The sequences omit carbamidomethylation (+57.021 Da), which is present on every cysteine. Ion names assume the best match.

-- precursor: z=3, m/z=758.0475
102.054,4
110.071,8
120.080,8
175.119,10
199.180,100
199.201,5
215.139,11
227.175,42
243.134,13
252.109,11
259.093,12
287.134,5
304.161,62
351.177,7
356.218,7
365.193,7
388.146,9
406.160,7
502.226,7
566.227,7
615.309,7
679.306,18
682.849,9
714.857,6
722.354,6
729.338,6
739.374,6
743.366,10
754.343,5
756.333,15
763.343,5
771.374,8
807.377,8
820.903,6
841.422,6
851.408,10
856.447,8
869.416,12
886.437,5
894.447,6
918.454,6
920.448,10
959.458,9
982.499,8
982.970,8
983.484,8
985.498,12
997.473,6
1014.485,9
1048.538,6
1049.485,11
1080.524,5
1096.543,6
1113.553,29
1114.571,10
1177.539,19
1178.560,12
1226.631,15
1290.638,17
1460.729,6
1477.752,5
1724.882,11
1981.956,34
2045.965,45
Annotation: 102.054 -> immonium E, 110.071 -> immonium H, 120.080 -> immonium F, 175.119 -> y1, 199.180 -> a2, 215.139 -> int(LE-CO), 227.175 -> b2, 243.134 -> int(LE), 252.109 -> int(NH), 259.093 -> int(EE), 287.134 -> y2-NH3, 304.161 -> y2, 351.177 -> int(VNH), 356.218 -> b3, 365.193 -> int(NHI), 406.160 -> int(EEF), 502.226 -> y4-CH4SO, 566.227 -> y4, 615.309 -> y5-CH4SO, 679.306 -> y5, 739.374 -> y12-CH4SO++, 743.366 -> y6-CH4SO, 771.374 -> y12++, 807.377 -> y6, 820.903 -> y13++, 856.447 -> y7-CH4SO, 894.447 -> y14++, 920.448 -> y7, 982.499 -> b8, 985.498 -> y8-CH4SO, 1014.485 -> y16-H2O++, 1049.485 -> y8, 1113.553 -> y9-CH4SO, 1177.539 -> y9, 1226.631 -> y10-CH4SO, 1290.638 -> y10, 1981.956 -> y16-CH4SO, 2045.965 -> y16
Hits:
  LLEEFVNHIQELQIM(+15.99)DER	almost certain
Mods: oxidation on M15
Theoretical neutral mass: 2271.1205 Da
Precursor mass error: +0.1 ppm
Backbone bonds with an ion: 14 of 17
Residues whose order the peaks leave open: N7-H8, M15-D16

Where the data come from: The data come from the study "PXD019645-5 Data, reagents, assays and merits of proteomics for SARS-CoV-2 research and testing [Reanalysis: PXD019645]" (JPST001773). Peptides were produced with trypsin as the protease. MS/MS acquired on Orbitrap Fusion Lumos.